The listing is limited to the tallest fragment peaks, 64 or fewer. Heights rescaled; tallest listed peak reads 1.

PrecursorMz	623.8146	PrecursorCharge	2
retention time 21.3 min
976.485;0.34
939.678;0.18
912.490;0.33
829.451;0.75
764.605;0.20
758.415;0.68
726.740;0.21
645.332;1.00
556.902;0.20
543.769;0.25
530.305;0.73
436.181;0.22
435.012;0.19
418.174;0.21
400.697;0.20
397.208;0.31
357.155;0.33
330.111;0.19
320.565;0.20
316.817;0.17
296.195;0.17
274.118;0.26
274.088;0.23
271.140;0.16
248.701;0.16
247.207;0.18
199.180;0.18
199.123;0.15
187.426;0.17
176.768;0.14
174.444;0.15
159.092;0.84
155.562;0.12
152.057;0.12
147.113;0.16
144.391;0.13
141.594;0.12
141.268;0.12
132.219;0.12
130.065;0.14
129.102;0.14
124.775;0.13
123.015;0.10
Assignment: AAQM[Oxidation]AIDGQVAR
Reliability: 90%
Also possible: n/a
Calculated monoisotopic mass: 1245.6136 Da | Error: +0.9 ppm | Matched intensity: 40% | Protein's organism: Candidatus Thiodictyon
Peak annotations:
976.485;0.34 <y9+>
939.678;0.18 <unknown>
912.490;0.33 <y9-CH4SO+>
829.451;0.75 <y8+>
764.605;0.20 <unknown>
758.415;0.68 <y7+>
726.740;0.21 <unknown>
645.332;1.00 <y6+>
556.902;0.20 <unknown>
543.769;0.25 <y10-H2O++>
530.305;0.73 <y5+>
436.181;0.22 <unknown>
435.012;0.19 <unknown>
418.174;0.21 <b4+>
400.697;0.20 <unknown>
397.208;0.31 <unknown>
357.155;0.33 <unknown>
330.111;0.19 <unknown>
320.565;0.20 <unknown>
316.817;0.17 <unknown>
296.195;0.17 <unknown>
274.118;0.26 <unknown>
274.088;0.23 <unknown>
271.140;0.16 <b3+>
248.701;0.16 <unknown>
247.207;0.18 <unknown>
199.180;0.18 <unknown>
199.123;0.15 <unknown>
187.426;0.17 <unknown>
176.768;0.14 <unknown>
174.444;0.15 <unknown>
159.092;0.84 <unknown>
155.562;0.12 <unknown>
152.057;0.12 <unknown>
147.113;0.16 <unknown>
144.391;0.13 <unknown>
141.594;0.12 <unknown>
141.268;0.12 <unknown>
132.219;0.12 <unknown>
130.065;0.14 <unknown>
129.102;0.14 <unknown>
124.775;0.13 <unknown>
123.015;0.10 <unknown>

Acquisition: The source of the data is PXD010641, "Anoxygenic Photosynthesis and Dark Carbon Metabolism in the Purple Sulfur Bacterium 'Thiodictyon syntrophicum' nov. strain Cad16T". Sample source (organism): Candidatus Thiodictyon syntrophicum str. Cad16. Sample details: strain: Cad16T; genome: GCA_002813775.1; material: cells from in situ dialysis bag culture; medium: autotrophic Pfennig's medium II; setting: Lake Cadagno chemocline, in situ. The digestion used trypsin. Data were collected with HCD fragmentation on Q Exactive.